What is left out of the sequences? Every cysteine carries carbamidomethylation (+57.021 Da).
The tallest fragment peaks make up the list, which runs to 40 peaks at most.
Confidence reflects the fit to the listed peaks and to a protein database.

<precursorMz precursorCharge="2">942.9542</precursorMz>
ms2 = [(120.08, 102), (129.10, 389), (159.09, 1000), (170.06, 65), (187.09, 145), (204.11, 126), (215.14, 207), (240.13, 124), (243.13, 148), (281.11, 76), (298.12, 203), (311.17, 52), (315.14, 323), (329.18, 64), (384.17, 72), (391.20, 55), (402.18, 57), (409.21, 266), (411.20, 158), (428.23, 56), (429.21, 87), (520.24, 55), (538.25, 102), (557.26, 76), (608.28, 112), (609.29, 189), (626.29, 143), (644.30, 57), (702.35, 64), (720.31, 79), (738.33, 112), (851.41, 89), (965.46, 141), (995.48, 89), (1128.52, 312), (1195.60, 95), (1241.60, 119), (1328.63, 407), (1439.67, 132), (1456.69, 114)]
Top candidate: ELWQSIYNLEAEKFD, 99%
Modifications: none
Chemical formula: C87H125N19O28
Theoretical neutral mass: 1883.8941 Da
Error: -0.2 ppm
Cleavages seen: 12 of 14
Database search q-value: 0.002
Precursor neutral mass: 1883.894 Da
Termini: one end was not made by the enzyme
Marked peaks: 281.11 y2+ +FD; 409.21 y3+ +K; 538.25 y4+ +E; 609.29 y5+ +A; 738.33 y6+ +E; 851.41 y7+ +L; 965.46 y8+ +N; 1128.52 y9+ +Y; 1241.60 y10+ +I; 1328.63 y11+ +S; 1456.69 y12+ +Q; 243.13 b2+ +EL; 429.21 b3+ +W; 557.26 b4+ +Q; 644.30 b5+ +S; 391.20 y3-H2O+; 520.24 y4-H2O+; 720.31 y6-H2O+; 1439.67 y12-NH3+; 411.20 b3-H2O+; 626.29 b5-H2O+; 215.14 a2+; 311.17 QSI-H2O internal; 315.14 WQ internal; 329.18 QSI internal; 384.17 WQS-H2O internal; 402.18 WQS internal; 428.23 LWQ internal; 120.08 immonium F; 159.09 immonium W

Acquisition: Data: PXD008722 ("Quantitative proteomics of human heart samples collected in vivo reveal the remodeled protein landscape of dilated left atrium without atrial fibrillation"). The specimen is from Homo sapiens. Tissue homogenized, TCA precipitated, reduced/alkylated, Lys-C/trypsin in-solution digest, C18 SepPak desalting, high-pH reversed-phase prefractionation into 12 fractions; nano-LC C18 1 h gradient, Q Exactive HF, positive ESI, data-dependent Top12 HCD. The sample: material: right atrium biopsy; clinical group: mitral valve regurgitation; fraction: 9. The peptides come from proteins digested with trypsin. Fragmentation used: HCD.